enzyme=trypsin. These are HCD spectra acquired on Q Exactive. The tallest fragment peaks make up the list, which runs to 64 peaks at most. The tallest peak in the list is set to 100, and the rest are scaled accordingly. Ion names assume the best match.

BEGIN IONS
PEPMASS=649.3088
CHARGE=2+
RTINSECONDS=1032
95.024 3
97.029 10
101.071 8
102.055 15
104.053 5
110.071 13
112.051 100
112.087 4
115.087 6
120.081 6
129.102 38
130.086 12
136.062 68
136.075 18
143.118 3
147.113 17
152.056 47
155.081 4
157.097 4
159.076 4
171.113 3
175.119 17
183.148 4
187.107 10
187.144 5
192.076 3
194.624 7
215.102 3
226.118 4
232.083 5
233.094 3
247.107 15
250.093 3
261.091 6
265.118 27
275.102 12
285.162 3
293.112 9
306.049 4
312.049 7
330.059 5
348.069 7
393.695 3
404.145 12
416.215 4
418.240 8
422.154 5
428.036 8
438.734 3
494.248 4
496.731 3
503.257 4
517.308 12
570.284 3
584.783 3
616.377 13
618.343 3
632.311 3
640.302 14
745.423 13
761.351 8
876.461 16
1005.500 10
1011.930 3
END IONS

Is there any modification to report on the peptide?
None to report.

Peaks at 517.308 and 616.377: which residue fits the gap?
The peaks are 99.069 apart, matching valine (V) with residue mass 99.068.

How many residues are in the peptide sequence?
10 residues.

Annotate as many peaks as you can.
mz,ion
147.113,y1
418.240,y3
517.308,y4
616.377,y5
745.423,y6
876.461,y7
438.734,y7++
1005.500,y8
503.257,y8++
584.783,y9++
293.112,b2
422.154,b3
129.102,y1-H2O
130.086,y1-NH3
494.248,y8-H2O++
275.102,b2-H2O
404.145,b3-H2O
102.055,a1
265.118,a2
640.302,precursor-H2O++
104.053,imm(M)
112.087,imm(R-NH3)
136.075,imm(Y)

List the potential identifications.
EYEMEVVRDK
Probability correct: 0.99
Also possible: none

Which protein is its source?
Carbamoyl phosphate synthase large chain (carB, Q9A4D6), residues 215 to 224.

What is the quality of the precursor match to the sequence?
m/z (calc) = 649.3083; error = +0.8 ppm.

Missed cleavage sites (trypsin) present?
1 (after R8).

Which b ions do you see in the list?
b2 and b3.